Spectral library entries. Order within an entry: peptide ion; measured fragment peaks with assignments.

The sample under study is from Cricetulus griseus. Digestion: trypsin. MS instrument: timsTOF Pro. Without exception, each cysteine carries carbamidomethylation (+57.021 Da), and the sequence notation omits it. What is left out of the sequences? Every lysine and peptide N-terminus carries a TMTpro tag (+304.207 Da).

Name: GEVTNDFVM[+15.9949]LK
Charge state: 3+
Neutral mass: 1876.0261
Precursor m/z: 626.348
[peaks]
110.070 (rel. int. 0.07)
120.082 (rel. int. 0.73) = imm(F)
155.112 (rel. int. 0.06)
168.038 (rel. int. 0.04)
169.135 (rel. int. 0.05)
179.170 (rel. int. 0.05)
183.104 (rel. int. 0.06)
199.074 (rel. int. 0.04)
205.188 (rel. int. 0.11)
229.144 (rel. int. 0.04)
253.244 (rel. int. 0.67)
255.252 (rel. int. 0.89)
259.264 (rel. int. 0.85)
261.270 (rel. int. 1.00)
263.278 (rel. int. 0.84)
265.284 (rel. int. 0.84)
271.110 (rel. int. 0.05)
313.197 (rel. int. 0.04)
331.122 (rel. int. 0.06) = int(TND)
331.838 (rel. int. 0.03)
341.083 (rel. int. 0.05)
349.306 (rel. int. 0.03)
373.130 (rel. int. 0.03)
389.160 (rel. int. 0.02)
401.180 (rel. int. 0.04)
405.291 (rel. int. 0.02)
418.223 (rel. int. 0.02)
418.298 (rel. int. 0.04)
451.320 (rel. int. 0.12) = y1
452.226 (rel. int. 0.02)
461.291 (rel. int. 0.04)
463.303 (rel. int. 0.04)
490.275 (rel. int. 0.03)
491.277 (rel. int. 0.28) = b2
504.350 (rel. int. 0.02)
512.760 (rel. int. 0.03)
524.978 (rel. int. 0.03)
532.283 (rel. int. 0.03)
534.353 (rel. int. 0.02)
546.353 (rel. int. 0.05)
562.357 (rel. int. 0.05)
564.402 (rel. int. 0.23) = y2
572.332 (rel. int. 0.03) = b3-H2O
574.387 (rel. int. 0.03)
590.345 (rel. int. 0.27) = b3
597.294 (rel. int. 0.02)
621.435 (rel. int. 0.02)
647.438 (rel. int. 0.05) = y3-CH4SO
673.387 (rel. int. 0.08) = b4-H2O
691.390 (rel. int. 0.08) = b4
711.440 (rel. int. 0.04) = y3
729.435 (rel. int. 0.03)
732.440 (rel. int. 0.02)
760.330 (rel. int. 0.04)
806.415 (rel. int. 0.05)
810.506 (rel. int. 0.03) = y4
844.024 (rel. int. 0.03)
876.463 (rel. int. 0.03)
903.453 (rel. int. 0.03)
920.463 (rel. int. 0.48) = b6
1067.538 (rel. int. 0.04) = b7
1095.570 (rel. int. 0.02)
1111.417 (rel. int. 0.02)
1564.613 (rel. int. 0.06)
$$$$
Certainty: secure

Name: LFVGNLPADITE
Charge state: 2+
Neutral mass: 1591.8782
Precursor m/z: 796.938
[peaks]
120.082 (rel. int. 0.22) = imm(F)
136.077 (rel. int. 0.15)
141.102 (rel. int. 0.34)
148.062 (rel. int. 0.18) = y1
169.100 (rel. int. 0.26)
181.086 (rel. int. 0.03)
183.141 (rel. int. 0.09)
201.128 (rel. int. 0.12)
219.137 (rel. int. 0.03)
230.169 (rel. int. 0.03)
249.108 (rel. int. 0.04) = y2
251.250 (rel. int. 0.51)
255.250 (rel. int. 0.75)
259.264 (rel. int. 0.76)
261.269 (rel. int. 0.77)
263.278 (rel. int. 0.83)
265.284 (rel. int. 0.73)
283.207 (rel. int. 0.04)
284.125 (rel. int. 0.24) = int(PAD)
287.150 (rel. int. 0.05)
309.189 (rel. int. 0.06)
313.174 (rel. int. 0.05)
343.146 (rel. int. 0.04)
345.234 (rel. int. 0.04)
367.163 (rel. int. 0.03)
369.220 (rel. int. 0.05)
371.174 (rel. int. 0.03)
373.265 (rel. int. 0.03)
397.206 (rel. int. 0.10) = int(LPAD)
418.299 (rel. int. 0.11) = b1
423.256 (rel. int. 0.05)
451.329 (rel. int. 0.03)
457.261 (rel. int. 0.03)
480.243 (rel. int. 0.03)
498.251 (rel. int. 0.04) = int(PADIT)
531.296 (rel. int. 0.03)
537.376 (rel. int. 0.03) = a2
564.345 (rel. int. 0.03)
565.364 (rel. int. 0.31) = b2
645.305 (rel. int. 0.11) = y6
663.395 (rel. int. 0.04)
664.433 (rel. int. 0.29) = b3
679.425 (rel. int. 0.05)
721.454 (rel. int. 0.32) = b4
727.409 (rel. int. 0.03)
734.440 (rel. int. 0.04)
739.489 (rel. int. 0.03)
789.448 (rel. int. 0.07)
793.418 (rel. int. 0.03)
807.499 (rel. int. 0.06) = a5
834.489 (rel. int. 0.04)
835.496 (rel. int. 0.99) = b5
840.395 (rel. int. 0.04)
904.575 (rel. int. 0.03)
920.587 (rel. int. 0.15) = a6
948.583 (rel. int. 1.00) = b6
1231.697 (rel. int. 0.09) = b9
1329.747 (rel. int. 0.05)
1350.810 (rel. int. 0.04)
1427.676 (rel. int. 0.03)
1575.844 (rel. int. 0.06)
1591.880 (rel. int. 0.39)
1595.843 (rel. int. 0.03)
1704.957 (rel. int. 0.03)
$$$$
Certainty: probable